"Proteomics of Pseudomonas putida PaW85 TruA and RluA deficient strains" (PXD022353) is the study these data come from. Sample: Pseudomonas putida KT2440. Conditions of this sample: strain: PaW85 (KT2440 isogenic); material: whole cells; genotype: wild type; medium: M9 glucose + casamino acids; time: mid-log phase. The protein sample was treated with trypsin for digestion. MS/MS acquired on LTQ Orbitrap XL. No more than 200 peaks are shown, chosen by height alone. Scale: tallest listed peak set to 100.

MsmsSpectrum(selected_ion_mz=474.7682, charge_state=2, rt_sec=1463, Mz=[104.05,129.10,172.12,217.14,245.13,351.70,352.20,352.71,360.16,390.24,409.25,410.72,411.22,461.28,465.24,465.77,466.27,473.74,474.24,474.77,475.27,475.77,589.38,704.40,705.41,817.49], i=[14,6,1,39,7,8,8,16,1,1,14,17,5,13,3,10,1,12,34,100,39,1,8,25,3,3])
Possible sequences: {"MLDKASRK": "almost certain, 99%"}
PTMs: none | Chemical formula: C39H73N13O12S | Bonds covered: 5 of 7 | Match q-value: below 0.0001 | Protein match: Major outer membrane lipoprotein (oprI, Q88KG8) | Location: 76-83
Peak assignments: 104.05 is immonium M, 129.10 is y(1)-18, 217.14 is a(2), 245.13 is b(2), 352.71 is y(6)^2, 360.16 is b(3), 390.24 is y(3), 409.25 is y(7)^2, 461.28 is y(4), 465.77 is precursor-18^2, 466.27 is precursor-18^2 isotope, 474.77 is precursor^2, 475.27 is precursor^2 isotope, 475.77 is precursor^2 2nd isotope, 589.38 is y(5), 704.40 is y(6), 705.41 is y(6) isotope, 817.49 is y(7)